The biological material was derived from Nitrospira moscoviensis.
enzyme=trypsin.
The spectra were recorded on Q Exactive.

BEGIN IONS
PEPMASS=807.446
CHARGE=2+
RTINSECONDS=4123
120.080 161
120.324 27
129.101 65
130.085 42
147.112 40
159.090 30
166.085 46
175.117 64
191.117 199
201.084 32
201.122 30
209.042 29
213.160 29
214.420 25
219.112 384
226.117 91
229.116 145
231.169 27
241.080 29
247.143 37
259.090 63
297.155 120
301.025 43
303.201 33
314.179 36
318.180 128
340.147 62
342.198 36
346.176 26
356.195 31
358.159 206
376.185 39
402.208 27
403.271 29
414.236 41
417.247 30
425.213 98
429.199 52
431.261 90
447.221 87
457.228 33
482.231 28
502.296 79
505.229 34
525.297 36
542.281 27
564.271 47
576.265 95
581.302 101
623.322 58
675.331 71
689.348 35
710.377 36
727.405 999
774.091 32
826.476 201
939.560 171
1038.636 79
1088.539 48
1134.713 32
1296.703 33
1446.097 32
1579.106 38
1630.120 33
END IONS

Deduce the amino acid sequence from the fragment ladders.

Charge 2+ and m/z 807.446 put the neutral mass of the precursor at 1612.877 Da.

y series, read from the C-terminus, beginning at water plus a proton (19.018):
y1 147.112: +128.094 = K
y ion 303.201: +156.089 = a gap, perhaps R, or G + V
y ion 431.261: +128.060 = Q
y ion 502.296: +71.035 = A
y ion 727.405: +225.109 = a gap, perhaps P + Q
y ion 826.476: +99.071 = V
y ion 939.560: +113.084 = L/I
y ion 1038.636: +99.076 = V
y ion 1296.703: +258.067 = tentatively E + E
Remainder from the last y ion to MH+: 317.18 = an unassigned stretch

Reading from the N-terminal end, the b series starts at a proton (1.007):
b2 219.112: +218.105 = a gap, perhaps A + F
b3 318.180: +99.068 = V
b4 447.221: +129.041 = E
b5 576.265: +129.044 = E
b6 675.331: +99.066 = V

Sequence with mass gaps: <218.105>VEEVLV<225.109>AQ<156.089>K. L is written for L/I.

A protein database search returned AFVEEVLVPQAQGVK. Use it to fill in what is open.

The gap of 218.105 is AF, calculated 218.106.
The gap of 225.109 is PQ, calculated 225.111.
The gap of 156.089 is GV, calculated 156.090.
Peptide mass: 1612.882 Da (calculated).

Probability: 0.99
Identified fragments:
147.11  y1 +K
303.20  y3 +GV
431.26  y4 +Q
502.30  y5 +A
727.41  y7 +PQ
826.48  y8 +V
939.56  y9 +L
1038.64  y10 +V
1296.70  y12 +EE
219.11  b2 +AF
318.18  b3 +V
447.22  b4 +E
576.27  b5 +E
675.33  b6 +V
129.10  y1-18
130.09  y1-17
414.24  y4-17
710.38  y7-17
191.12  a2
201.12  internal VE-28
213.16  internal VL
226.12  internal PQ
229.12  internal VE
241.08  internal EE-18
247.14  internal FV
259.09  internal EE
297.16  internal PQA
340.15  internal VEE-18
342.20  internal EVL
358.16  internal VEE
376.19  internal FVE
425.21  internal PQAQ
457.23  internal VEEV
482.23  internal PQAQG
505.23  internal FVEE
581.30  internal PQAQGV
120.08  imm(F)